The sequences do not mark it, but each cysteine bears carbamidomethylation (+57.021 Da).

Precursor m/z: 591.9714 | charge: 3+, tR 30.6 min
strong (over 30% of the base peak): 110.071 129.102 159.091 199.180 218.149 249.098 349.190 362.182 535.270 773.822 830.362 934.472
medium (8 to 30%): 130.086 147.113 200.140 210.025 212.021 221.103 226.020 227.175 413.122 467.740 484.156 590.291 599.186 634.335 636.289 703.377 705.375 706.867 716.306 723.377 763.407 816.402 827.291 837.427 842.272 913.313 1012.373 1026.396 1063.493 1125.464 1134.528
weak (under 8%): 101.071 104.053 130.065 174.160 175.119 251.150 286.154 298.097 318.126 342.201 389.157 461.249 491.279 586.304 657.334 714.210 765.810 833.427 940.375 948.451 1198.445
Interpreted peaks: 175.119 y1; 723.377 y6; 837.427 y7; 934.472 y8; 467.740 y8(2+); 657.334 y11(2+); 706.867 y12(2+); 763.407 y13(2+); 249.098 b2; 362.182 b3; 461.249 b4; 590.291 b5; 703.377 b6; 221.103 a2; 101.071 imm. Q; 110.071 imm. H
Assignment: [Gln->pyro-Glu]-QHLVELHPNSTVNFR
Match confidence: 99%
Modified residues: cyclisation to pyroglutamate on the N-terminus | Elemental formula: C79H120N24O23 | Error: -1.9 ppm | Explained intensity: 29% | Bond coverage: 9 of 14 | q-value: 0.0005 | Precursor neutral mass: 1772.892 Da | Stretches of unproven order: Q1-H2, S10-F14
Probably mixed in: ILDCHADDQAVWMAK, charge 3, m/z 591.61; its peaks: 147.113 y1; 218.149 y2; 227.175 b2; 342.201 b3; 349.190 y3; 535.270 y4; 634.335 y5; 705.375 y6; 833.427 y7; 940.375 b8; 1063.493 y9; 1134.528 y10

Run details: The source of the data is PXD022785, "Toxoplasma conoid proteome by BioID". Derived from Toxoplasma gondii RH. The study sought to identify conoid-associated proteins in Toxoplasma gondii tachyzoites by proximity biotinylation (BioID). Three apical bait proteins (SAS6L, RNG2, MORN3) were fused to the biotin ligase BirA*, and streptavidin-enriched proteins were compared with those from the untagged parental line by label-free spectral counting. About 2 billion tachyzoites given 150 µM biotin for 24 h, lysed in RIPA, streptavidin magnetic bead enrichment, on-bead trypsin digestion, C18 desalting; nano-UPLC C18 30-min gradient, Q Exactive DDA top-20 HCD, positive mode. The sample: strain: RH Δku80 TATi; material: tachyzoites; treatment: biotin; dose: 150 µM; time: 24 h; medium: ED1 medium in human foreskin fibroblasts; extract: streptavidin pulldown. The protease used was trypsin. Instrument | Q Exactive.